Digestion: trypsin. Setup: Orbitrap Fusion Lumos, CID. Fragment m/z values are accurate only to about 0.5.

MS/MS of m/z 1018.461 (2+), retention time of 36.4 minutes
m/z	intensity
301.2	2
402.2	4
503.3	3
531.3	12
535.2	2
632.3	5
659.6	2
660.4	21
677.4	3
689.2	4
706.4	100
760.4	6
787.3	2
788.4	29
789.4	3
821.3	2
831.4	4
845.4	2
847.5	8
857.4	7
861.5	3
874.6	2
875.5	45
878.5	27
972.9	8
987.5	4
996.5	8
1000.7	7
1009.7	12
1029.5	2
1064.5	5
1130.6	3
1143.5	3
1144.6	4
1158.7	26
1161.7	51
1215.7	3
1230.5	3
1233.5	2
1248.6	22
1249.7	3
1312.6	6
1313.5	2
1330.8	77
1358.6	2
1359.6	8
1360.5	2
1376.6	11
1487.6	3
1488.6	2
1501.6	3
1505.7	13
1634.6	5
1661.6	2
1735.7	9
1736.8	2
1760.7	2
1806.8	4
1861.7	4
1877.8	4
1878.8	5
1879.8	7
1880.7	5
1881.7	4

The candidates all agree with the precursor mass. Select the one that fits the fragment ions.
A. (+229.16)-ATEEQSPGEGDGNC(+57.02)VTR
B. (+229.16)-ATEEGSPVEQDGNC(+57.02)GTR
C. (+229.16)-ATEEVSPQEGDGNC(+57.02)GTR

Candidate A, (+229.16)-ATEEQSPGEGDGNC(+57.02)VTR. How many b and y ions match? 27 for A, 12 for B and 11 for C.

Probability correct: 0.99
Fragment annotation: 301.2 (b1); 402.2 (b2); 503.3 (a3); 531.3 (b3); 660.4 (b4); 706.4 (y6); 788.4 (b5); 789.4 (b5+i); 821.3 (y7); 847.5 (a6); 857.4 (b6-H2O); 861.5 (y8-NH3); 875.5 (b6); 878.5 (y8); 1009.7 (precursor-H2O²⁺); 1029.5 (b8); 1064.5 (y10); 1130.6 (a9); 1143.5 (y11-H2O); 1144.6 (y11-NH3); 1158.7 (b9); 1161.7 (y11); 1215.7 (b10); 1248.6 (y12); 1249.7 (y12+i); 1312.6 (b11-H2O); 1313.5 (b11-H2O+i); 1330.8 (b11); 1358.6 (y13-H2O); 1359.6 (y13-NH3); 1360.5 (y13-NH3+i); 1376.6 (y13); 1487.6 (y14-H2O); 1501.6 (b13); 1505.7 (y14); 1634.6 (y15); 1735.7 (y16); 1736.8 (y16+i); 1861.7 (b16)